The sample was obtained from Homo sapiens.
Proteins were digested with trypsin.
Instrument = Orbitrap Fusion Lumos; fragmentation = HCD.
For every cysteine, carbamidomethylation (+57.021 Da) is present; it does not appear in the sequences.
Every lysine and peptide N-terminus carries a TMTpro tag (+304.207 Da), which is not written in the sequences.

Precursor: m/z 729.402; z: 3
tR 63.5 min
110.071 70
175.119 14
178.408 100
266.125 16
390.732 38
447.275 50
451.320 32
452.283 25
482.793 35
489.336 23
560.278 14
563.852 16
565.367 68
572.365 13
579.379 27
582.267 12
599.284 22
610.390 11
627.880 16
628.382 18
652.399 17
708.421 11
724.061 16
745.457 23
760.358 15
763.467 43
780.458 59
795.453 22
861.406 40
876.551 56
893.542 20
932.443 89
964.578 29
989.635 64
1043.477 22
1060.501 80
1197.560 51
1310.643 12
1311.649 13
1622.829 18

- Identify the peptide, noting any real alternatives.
  FLPTLLHQATAEQQER, 0.99

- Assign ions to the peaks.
  932.443 y8
1060.501 y9
110.071 H immonium
565.367 b2
989.635 b6
876.551 b5
1197.560 y10
763.467 b4
861.406 y7
452.283 b1
745.457 b4-H2O
599.284 y10^2
1043.477 y9-NH3
628.382 b8^2 13C
266.125 int. HQ
627.880 b8^2
563.852 b7^2
760.358 y6
175.119 y1
560.278 y4
1311.649 y11 13C
1310.643 y11